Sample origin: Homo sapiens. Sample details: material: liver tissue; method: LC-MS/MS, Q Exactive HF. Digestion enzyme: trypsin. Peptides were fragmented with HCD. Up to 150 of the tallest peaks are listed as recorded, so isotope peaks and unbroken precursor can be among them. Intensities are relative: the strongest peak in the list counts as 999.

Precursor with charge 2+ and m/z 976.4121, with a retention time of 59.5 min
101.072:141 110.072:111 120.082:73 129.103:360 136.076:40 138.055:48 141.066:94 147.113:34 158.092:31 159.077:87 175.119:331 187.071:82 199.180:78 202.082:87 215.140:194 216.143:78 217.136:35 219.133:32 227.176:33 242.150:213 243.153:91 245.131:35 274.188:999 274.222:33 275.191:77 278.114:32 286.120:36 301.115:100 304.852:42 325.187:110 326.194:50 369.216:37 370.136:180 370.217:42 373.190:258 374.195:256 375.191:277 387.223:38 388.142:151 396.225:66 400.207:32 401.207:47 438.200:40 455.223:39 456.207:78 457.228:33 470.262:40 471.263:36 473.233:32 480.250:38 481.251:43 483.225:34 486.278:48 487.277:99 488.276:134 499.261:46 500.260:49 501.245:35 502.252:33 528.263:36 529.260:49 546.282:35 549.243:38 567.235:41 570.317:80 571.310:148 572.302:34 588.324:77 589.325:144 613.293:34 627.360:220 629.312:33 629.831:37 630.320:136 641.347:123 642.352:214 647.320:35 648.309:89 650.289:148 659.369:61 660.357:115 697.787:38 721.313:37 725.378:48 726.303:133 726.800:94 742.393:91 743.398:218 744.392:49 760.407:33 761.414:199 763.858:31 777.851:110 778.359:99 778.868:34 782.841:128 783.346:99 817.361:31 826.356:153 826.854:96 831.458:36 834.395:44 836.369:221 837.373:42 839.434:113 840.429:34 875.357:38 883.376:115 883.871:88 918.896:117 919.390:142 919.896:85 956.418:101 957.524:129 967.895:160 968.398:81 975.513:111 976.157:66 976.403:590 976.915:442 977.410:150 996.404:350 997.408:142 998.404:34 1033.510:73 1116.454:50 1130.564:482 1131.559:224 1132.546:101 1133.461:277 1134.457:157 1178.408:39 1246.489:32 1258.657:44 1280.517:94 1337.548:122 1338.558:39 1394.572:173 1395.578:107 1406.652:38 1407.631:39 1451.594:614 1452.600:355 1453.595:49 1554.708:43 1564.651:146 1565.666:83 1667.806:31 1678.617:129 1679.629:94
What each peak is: imm(H) (110.072); imm(F) (120.082); y1-NH3 (158.092); a2 (159.077); y1 (175.119); b2 (187.071); int(NS) (202.082); y2 (274.188); y2 isotope (275.191); b3 (301.115); b4-H2O (370.136); b4 (388.142); b5-H2O (483.225); y4 (549.243); y8 2+ (567.235); y5 (650.289); y11 2+ (697.787); y12 2+ (726.303); y12 2+ isotope (726.800); y13 2+ (782.841); y13 2+ isotope (783.346); y14-H2O 2+ (817.361); y14 2+ (826.356); y14 2+ isotope (826.854); y6 (836.369); y6 isotope (837.373); y15 2+ (883.376); y15 2+ isotope (883.871); y16 2+ (918.896); y16 2+ isotope (919.390); y16 2+ 2nd isotope (919.896); b10 (956.418); precursor-NH3 2+ (967.895); precursor-NH3 2+ isotope (968.398); precursor 2+ (976.403); y7 (996.404); y7 isotope (997.408); y7 2nd isotope (998.404); b11 (1116.454); y8 (1133.461); y8 isotope (1134.457); y9 (1280.517); y10 (1337.548); y10 isotope (1338.558); y11 (1394.572); y11 isotope (1395.578); y12 (1451.594); y12 isotope (1452.600); y12 2nd isotope (1453.595); y13 (1564.651); y13 isotope (1565.666); b15 (1678.617); b15 isotope (1679.629)
Proposed sequence: N(+0.98)ANSLGGGFHC(+57.02)WTC(+57.02)DVR
Estimated confidence: confident
Mods: deamidation on N1, carbamidomethylation on C11 and carbamidomethylation on C14
Calculated mass: 1950.8101 Da
Precursor mass error: -0.2 ppm
Matched intensity: 48%
Organism: Homo sapiens
Observed mass: 1950.810 Da